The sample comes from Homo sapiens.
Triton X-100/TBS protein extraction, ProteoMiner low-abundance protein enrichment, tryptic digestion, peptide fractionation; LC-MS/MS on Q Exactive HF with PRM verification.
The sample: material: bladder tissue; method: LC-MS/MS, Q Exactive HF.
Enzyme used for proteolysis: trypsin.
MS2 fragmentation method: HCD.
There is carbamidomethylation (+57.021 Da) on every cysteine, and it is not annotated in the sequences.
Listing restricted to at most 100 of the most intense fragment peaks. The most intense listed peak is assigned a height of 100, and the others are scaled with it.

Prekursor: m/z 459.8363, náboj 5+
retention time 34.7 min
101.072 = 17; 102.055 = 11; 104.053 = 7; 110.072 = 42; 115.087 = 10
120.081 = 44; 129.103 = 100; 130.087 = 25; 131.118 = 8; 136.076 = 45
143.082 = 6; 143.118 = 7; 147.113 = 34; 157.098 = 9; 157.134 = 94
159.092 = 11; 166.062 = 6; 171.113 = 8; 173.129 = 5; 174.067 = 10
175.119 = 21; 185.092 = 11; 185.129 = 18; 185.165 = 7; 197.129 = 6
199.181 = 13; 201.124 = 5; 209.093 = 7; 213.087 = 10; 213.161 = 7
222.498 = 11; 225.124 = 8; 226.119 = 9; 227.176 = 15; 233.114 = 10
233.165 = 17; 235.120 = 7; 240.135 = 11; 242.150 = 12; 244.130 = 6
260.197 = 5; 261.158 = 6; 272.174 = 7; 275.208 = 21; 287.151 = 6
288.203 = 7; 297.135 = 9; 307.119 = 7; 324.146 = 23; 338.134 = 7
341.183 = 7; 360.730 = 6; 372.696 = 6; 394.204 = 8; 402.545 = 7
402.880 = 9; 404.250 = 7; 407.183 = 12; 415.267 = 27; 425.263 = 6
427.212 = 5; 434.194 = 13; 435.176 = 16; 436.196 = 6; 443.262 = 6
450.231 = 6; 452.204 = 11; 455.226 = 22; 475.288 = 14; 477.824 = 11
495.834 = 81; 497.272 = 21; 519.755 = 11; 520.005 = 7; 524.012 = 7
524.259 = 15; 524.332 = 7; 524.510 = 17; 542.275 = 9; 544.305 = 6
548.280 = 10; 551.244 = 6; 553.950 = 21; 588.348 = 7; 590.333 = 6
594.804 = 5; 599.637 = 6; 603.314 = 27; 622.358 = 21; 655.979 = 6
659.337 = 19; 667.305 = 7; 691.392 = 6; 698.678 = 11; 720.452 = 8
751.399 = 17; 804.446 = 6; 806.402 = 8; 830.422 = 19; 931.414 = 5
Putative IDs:
- ALQWHPDKNPDNKEFAEKK 0.99
Mods: none; Elemental formula: C103H155N29O31; Mass error: +0.3 ppm; From protein: DnaJ homolog subfamily B member 2 (DNAJB2, P25686); Position in protein: 27-45; Taxon: Homo sapiens; Order not shown by the fragments: A1-L2, Q3-W4, P6-N9, P10-D11, N12-K13
Peak annotations: 147.11 (y1) | 275.21 (y2) | 404.25 (y3) | 475.29 (y4) | 622.36 (y5) | 751.40 (y6) | 497.27 (y8(2+)) | 603.31 (y10(2+)) | 402.55 (y10(3+)) | 830.42 (y14(2+)) | 553.95 (y14(3+)) | 599.64 (y15(3+)) | 185.13 (b2) | 129.10 (y1-H2O) | 130.09 (y1-NH3) | 594.80 (y10-NH3(2+)) | 157.13 (a2) | 341.18 (int(PDK)) | 452.20 (int(QWH)) | 455.23 (int(PDKN)) | 667.31 (int(PDKNPD)) | 101.07 (Imm-Q) | 102.06 (Imm-E) | 110.07 (Imm-H) | 120.08 (Imm-F) | 159.09 (Imm-W) | 402.88 (y10(3+) isotope)